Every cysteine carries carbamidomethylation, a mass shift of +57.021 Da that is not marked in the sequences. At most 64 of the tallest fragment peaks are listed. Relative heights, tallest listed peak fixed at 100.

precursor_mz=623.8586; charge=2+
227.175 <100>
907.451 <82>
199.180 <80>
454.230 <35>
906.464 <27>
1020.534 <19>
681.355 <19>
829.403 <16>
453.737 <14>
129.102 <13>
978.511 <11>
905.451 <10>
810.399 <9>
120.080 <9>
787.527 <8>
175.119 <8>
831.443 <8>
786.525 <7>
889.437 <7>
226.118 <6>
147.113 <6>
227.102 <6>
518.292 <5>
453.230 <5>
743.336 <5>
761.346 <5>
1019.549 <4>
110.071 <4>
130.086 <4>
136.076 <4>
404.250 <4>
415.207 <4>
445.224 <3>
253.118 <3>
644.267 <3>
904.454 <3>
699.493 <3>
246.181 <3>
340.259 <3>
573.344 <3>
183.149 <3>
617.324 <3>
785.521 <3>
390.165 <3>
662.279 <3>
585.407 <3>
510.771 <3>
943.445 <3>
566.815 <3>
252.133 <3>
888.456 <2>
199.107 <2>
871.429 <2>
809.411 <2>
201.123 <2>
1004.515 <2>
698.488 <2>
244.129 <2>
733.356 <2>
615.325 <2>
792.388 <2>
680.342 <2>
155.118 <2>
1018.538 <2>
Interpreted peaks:
129.102,y1-H2O
130.086,y1-NH3
136.076,immonium Y
147.113,y1
199.107,int(PQ[Deamidated]-CO)
199.180,a2
201.123,int(TV)
227.102,int(PQ[Deamidated])
227.175,b2
246.181,y2
340.259,b3
390.165,int(PQ[Deamidated]Y)
404.250,y4
445.224,y8-H2O++
454.230,y8++
510.771,y9++
518.292,y5
662.279,int(PQ[Deamidated]YNGT)
681.355,y6
792.388,y7-H2O
810.399,y7
889.437,y8-H2O
907.451,y8
1020.534,y9
Top candidate: IIIPQ[Deamidated]YNGTVK [0.85]; alternatively something unlisted [0.15]
Mods: deamidation on Q5
Formula: C58H95N13O17
Monoisotopic mass: 1245.6969 Da
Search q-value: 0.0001
Measured neutral mass: 1245.703 Da

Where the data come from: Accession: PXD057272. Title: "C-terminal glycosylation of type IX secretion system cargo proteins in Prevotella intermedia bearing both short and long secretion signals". Source organism: Prevotella intermedia ATCC 25611 = DSM 20706. Recorded for this sample: strain: ATCC 25611; medium: brain-heart infusion and tryptic soy broth with hemin, vitamin K and cysteine; time: 24 h growth. Digestion was done with trypsin. Instrument | Orbitrap Fusion Lumos.